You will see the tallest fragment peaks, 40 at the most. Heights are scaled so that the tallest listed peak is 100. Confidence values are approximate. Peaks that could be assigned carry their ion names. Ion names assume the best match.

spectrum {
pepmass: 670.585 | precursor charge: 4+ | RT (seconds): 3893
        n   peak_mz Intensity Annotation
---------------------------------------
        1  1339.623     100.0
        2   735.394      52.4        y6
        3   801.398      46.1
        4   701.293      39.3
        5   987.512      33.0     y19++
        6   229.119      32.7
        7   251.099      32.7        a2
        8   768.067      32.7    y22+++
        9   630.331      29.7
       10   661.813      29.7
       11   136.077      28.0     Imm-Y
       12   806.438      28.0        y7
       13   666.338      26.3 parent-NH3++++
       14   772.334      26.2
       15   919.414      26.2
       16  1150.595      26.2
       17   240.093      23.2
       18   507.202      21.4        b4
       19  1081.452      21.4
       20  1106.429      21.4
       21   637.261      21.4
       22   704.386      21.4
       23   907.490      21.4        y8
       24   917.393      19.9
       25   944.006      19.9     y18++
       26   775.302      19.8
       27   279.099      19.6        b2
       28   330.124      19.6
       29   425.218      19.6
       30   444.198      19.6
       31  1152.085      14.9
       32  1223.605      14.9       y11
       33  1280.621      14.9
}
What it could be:
1. YDVEAQSGIISHVGSTQTAAEYKPK: strong, 90%
Mods: none
Molecular formula: C117H183N31O41
Intensity explained: 36%
Cleavages seen: 9 of 24
Protein match: Uncharacterized protein (D915_008953, A0A4E0R4V0)
Residues: 123-147
Species: Fasciola hepatica

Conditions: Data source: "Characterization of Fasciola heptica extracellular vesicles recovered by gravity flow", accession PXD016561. Sample species: Fasciola hepatica. Conditions of this sample: material: extracellular vesicles from excretory-secretory products; time: adult stage, 5 h culture; extract: gravity flow dialysis isolation. The peptides result from digestion with trypsin.